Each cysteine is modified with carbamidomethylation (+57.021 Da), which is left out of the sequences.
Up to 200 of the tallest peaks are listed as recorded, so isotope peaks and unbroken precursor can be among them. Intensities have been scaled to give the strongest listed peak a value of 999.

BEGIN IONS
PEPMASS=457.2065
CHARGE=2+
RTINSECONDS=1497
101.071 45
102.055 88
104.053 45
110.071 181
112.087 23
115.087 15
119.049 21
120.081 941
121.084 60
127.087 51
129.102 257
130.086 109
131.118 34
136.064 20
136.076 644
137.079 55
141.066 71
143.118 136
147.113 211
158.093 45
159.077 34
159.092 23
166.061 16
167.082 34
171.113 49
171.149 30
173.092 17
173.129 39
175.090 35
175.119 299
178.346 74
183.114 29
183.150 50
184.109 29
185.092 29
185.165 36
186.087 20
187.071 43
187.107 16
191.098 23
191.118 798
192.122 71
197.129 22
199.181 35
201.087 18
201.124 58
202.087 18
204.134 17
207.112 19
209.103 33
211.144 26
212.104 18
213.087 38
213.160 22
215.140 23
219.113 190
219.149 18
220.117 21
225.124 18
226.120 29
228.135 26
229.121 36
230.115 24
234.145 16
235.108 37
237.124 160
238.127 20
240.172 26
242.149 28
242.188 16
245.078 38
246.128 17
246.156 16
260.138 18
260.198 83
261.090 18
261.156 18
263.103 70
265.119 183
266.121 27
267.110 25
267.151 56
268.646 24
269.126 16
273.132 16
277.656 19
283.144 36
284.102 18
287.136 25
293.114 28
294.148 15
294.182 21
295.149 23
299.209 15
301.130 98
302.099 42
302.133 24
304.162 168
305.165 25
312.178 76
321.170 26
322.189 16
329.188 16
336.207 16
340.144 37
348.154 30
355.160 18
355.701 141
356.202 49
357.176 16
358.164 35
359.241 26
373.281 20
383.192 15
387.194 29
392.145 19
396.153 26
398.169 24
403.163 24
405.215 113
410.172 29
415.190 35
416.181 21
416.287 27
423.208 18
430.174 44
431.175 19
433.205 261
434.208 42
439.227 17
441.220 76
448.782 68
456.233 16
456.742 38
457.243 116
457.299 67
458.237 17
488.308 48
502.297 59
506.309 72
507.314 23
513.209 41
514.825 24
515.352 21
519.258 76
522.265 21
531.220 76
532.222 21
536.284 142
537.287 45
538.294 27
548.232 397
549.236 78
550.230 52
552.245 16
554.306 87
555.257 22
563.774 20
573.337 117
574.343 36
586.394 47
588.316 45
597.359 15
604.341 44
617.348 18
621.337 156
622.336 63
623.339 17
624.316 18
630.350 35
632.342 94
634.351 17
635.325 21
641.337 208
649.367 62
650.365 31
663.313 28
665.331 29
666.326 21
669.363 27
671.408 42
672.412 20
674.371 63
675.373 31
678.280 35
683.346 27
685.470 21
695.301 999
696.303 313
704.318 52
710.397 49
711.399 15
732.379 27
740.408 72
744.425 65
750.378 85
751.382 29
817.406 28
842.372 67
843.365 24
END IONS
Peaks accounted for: 695.301 y5, 120.081 immonium F, 191.118 a2, 548.232 y4, 696.303 y5+i, 175.119 y1, 433.205 y3, 219.113 b2, 304.162 y2, 102.055 immonium E, 549.236 y4+i, 192.122 a2+i, 263.103 int(FD), 842.372 y6, 121.084 immonium F+i, 158.093 y1-NH3, 434.208 y3+i, 245.078 int(DE), 235.108 int(FD-CO), 415.190 y3-H2O, 678.280 y5-NH3, 348.154 y5²⁺, 410.172 int(FFD), 305.165 y2+i, 287.136 y2-NH3, 112.087 immonium R-NH3, 416.181 y3-NH3, 220.117 b2+i, 392.145 int(FDE)
Candidate: AFFDEER (almost certain, 99%)
Modified residues: none | Calculated mass: 912.3977 Da | Precursor error: +0.8 ppm | Share of listed intensity explained: 39% | Backbone bonds with an ion: 6 of 6 | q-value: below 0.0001 | Neutral mass: 912.398 Da
Further peaks fit a co-eluting peptide: KFDAGIVSLEHR (3+), giving 312.178 y2, 441.220 y3, 519.258 b5, 554.306 y4, 632.342 b6, 641.337 y5, 740.408 y6

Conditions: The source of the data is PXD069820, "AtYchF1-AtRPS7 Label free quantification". Derived from Arabidopsis thaliana. Sample conditions: material: whole seedlings; time: 11 days old. Proteolysis: trypsin. Spectra from Orbitrap Fusion Lumos, fragmentation method HCD.